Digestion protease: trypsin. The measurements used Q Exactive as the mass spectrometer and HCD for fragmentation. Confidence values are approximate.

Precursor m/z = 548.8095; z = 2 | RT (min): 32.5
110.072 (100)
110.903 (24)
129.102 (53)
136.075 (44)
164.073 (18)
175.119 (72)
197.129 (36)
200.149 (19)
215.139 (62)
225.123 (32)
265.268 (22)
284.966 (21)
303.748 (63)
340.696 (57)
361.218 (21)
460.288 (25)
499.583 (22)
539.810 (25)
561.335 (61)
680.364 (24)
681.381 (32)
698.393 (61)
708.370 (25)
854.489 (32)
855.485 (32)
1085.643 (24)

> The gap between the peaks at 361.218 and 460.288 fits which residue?
The difference is 99.070, which corresponds to valine (V), residue mass 99.068.

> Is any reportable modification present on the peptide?
Nope.

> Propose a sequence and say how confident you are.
{"ELGVHTVSVR": 0.99}

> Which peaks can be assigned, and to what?
immonium H at 110.072, y1 at 175.119, a2 at 215.139, b2-H2O at 225.123, y6-H2O++ at 340.696, y3 at 361.218, y4 at 460.288, y5 at 561.335, y6 at 698.393, y8 at 854.489, y8 13C at 855.485

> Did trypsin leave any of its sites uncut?
Missed cleavages: none.

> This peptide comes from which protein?
Filamin-A (cher, Q9VEN1), residues 1772 to 1781; the same sequence is also encoded elsewhere (other genes: 2).

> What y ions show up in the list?
y1, y3, y4, y5, y6 and y8.

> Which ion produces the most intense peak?
m/z 110.072: immonium H, the immonium ion of histidine.